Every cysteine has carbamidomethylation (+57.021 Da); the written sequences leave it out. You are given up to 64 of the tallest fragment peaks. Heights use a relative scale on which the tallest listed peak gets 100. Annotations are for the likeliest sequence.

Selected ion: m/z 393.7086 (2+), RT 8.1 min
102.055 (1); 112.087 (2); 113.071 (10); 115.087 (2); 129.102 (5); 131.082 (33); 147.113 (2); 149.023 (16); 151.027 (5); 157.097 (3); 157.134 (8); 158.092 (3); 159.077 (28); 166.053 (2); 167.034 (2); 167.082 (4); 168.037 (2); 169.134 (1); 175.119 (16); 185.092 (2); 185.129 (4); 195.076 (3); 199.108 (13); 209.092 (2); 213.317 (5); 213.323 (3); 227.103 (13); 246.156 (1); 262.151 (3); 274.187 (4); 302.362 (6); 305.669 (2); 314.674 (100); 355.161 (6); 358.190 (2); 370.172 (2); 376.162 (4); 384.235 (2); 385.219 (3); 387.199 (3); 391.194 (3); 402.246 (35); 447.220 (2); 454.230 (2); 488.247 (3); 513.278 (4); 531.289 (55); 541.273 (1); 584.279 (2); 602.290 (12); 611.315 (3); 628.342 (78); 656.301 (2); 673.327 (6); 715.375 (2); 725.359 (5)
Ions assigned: 102.055 immonium E, 112.087 immonium R-NH3, 131.082 a2, 157.097 int(SP-CO), 158.092 y1-NH3, 159.077 b2, 167.082 int(SP-H2O), 175.119 y1, 185.092 int(SP), 199.108 int(PE-CO), 209.092 int(PE-H2O), 227.103 int(PE), 274.187 y2, 305.669 y5-H2O 2+, 314.674 y5 2+, 355.161 int(PEQ), 358.190 y6 2+, 384.235 y3-H2O, 385.219 y3-NH3, 402.246 y3, 454.230 int(PEQV), 513.278 y4-H2O, 531.289 y4, 611.315 y5-NH3, 628.342 y5, 715.375 y6
Peptide candidates:
  ASPEQVR | very high
Molecular formula: C32H55N11O12 | Theoretical neutral mass: 785.4032 Da | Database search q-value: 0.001 | Neutral mass: 785.403 Da

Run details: The sample is from Legionella pneumophila. The enzyme used for digestion was trypsin. Setup: Q Exactive, HCD.